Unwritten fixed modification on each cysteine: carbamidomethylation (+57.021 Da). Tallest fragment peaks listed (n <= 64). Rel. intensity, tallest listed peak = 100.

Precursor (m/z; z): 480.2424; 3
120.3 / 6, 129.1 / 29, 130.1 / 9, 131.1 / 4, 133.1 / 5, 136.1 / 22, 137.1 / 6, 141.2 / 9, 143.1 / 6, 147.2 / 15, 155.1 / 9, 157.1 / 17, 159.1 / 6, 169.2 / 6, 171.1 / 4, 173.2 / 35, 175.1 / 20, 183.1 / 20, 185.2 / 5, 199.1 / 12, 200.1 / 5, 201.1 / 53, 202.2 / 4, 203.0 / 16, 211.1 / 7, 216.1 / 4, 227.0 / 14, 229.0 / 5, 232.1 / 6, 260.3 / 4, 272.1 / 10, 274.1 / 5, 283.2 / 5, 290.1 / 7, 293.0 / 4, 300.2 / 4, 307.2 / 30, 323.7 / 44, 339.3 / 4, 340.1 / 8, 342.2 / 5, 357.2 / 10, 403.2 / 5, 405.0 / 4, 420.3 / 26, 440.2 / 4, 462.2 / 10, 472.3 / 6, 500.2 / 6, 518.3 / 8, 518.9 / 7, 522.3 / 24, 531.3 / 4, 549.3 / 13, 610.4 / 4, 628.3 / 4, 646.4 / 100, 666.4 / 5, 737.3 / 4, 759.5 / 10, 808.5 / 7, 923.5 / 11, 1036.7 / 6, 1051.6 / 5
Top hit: SDSLLDASKPYSR
Probability correct: 0.99
Modified residues: none; Matched intensity: 26%
Fragment matches:
307.2 b6-H2O++
522.3 y4
136.1 immonium Y
175.1 y1
157.1 y1-H2O
203.0 b2
923.5 y8
462.2 y8++
272.1 b3-H2O
518.9 y9++
290.1 b3
808.5 y7
1036.7 y9
403.2 b4
405.0 y7++
737.3 y6

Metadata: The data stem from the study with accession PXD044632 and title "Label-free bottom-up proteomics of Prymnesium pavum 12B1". The biological material was derived from Prymnesium parvum. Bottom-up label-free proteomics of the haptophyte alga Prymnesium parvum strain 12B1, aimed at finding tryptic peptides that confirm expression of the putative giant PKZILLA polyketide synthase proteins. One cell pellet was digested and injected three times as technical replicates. Sample details: strain: 12B1; material: lyophilized cell pellet; extract: tryptic peptides (urea/SDS lysate). Proteins were digested with trypsin. The instrument in this experiment was Orbitrap Fusion; ions were fragmented by HCD. Fragments were measured at unit resolution, so match them within 0.5 m/z.